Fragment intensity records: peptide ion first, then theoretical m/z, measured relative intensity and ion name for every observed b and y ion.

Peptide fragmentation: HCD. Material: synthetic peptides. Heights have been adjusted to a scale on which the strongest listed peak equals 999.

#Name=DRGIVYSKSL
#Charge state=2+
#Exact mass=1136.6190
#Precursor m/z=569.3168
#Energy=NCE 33
m/e  Relative  Ion
132.10  260  y_1
219.13  529  y_2
272.14  80  b_2
347.23  220  y_3
396.21  20  b_7++
434.26  130  y_4
442.24  160  b_4
460.25  80  b_8++
503.77  859  b_9++
511.80  140  y_9++
541.31  599  b_5
597.32  50  y_5
704.37  789  b_6
791.40  999  b_7
919.50  500  b_8
$$$$

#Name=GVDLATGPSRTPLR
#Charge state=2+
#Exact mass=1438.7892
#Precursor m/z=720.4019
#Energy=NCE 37
m/e  Relative  Ion
157.10  210  b_2
175.12  579  y_1
272.12  689  b_3
288.20  10  y_2
385.21  90  b_4
385.26  120  y_3
413.75  40  y_7++
442.26  90  y_8++
456.25  40  b_5
486.30  90  y_4
492.78  60  y_9++
528.30  80  y_10++
557.29  20  b_6
584.84  999  y_11++
614.31  10  b_7
633.35  10  b_13++
642.36  80  y_12++
826.49  20  y_7
883.51  40  y_8
954.50  30  b_10
984.56  40  y_9
1055.60  50  y_10
1265.68  80  b_13
1283.71  40  y_12
$$$$

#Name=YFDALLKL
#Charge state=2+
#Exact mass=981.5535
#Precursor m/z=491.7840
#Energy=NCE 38
m/e  Relative  Ion
132.10  100  y_1
260.20  999  y_2
311.14  120  b_2
373.28  250  y_3
426.17  280  b_3
486.36  70  y_4
497.20  60  b_4
557.40  110  y_5
672.43  190  y_6
819.50  90  y_7
$$$$

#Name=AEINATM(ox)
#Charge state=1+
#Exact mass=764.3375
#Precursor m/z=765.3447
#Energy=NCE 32
m/e  Relative  Ion
166.05  519  y_1
201.09  559  b_2
267.10  999  y_2
314.17  160  b_3
338.14  320  y_3
428.21  180  b_4
452.18  200  y_4
499.25  310  b_5
565.27  90  y_5
600.30  100  b_6
$$$$